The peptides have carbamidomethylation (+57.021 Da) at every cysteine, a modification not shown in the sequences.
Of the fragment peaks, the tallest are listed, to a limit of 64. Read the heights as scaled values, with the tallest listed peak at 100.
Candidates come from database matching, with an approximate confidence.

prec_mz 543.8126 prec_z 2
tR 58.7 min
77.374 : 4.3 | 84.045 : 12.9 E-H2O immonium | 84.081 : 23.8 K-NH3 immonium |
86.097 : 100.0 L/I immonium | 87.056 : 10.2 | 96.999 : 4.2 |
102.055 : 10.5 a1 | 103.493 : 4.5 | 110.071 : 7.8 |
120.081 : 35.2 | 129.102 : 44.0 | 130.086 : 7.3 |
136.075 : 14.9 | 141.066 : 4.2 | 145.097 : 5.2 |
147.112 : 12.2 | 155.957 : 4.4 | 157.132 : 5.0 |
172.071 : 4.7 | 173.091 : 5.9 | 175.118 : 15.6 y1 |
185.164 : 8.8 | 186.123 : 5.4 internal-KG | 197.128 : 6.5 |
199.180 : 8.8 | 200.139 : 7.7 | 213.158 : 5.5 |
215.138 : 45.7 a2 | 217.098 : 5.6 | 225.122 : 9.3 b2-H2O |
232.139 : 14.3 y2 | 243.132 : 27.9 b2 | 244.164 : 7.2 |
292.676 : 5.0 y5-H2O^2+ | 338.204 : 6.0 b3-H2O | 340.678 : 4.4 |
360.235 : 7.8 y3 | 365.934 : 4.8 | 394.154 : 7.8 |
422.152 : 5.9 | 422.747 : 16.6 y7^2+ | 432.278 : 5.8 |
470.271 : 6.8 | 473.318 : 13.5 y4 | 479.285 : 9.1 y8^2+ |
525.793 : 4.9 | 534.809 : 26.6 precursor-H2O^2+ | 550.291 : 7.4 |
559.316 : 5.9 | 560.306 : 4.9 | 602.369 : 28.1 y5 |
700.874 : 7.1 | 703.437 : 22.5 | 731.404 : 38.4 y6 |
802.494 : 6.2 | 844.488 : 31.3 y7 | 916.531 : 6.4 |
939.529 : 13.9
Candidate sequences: {"ELLEELKGR": "near certain"}
Mods: none | Mass error: +2.4 ppm | Matched intensity: 57% | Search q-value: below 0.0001 | Protein: Nucleotide-binding protein (BATR1942_15290, A0ABM5M1D5) | Residues: 132-140 | Taxon: Bacillus atrophaeus | Residues whose order the peaks leave open: none

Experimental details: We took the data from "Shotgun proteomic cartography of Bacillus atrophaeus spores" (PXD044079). organism=Bacillus atrophaeus ATCC 9372. Conditions of this sample: strain: ATCC 9372; material: spores; extract: SDS-PAGE single band, trypsin digest. Proteins were cut into peptides with trypsin. Acquisition was done on Q Exactive HF.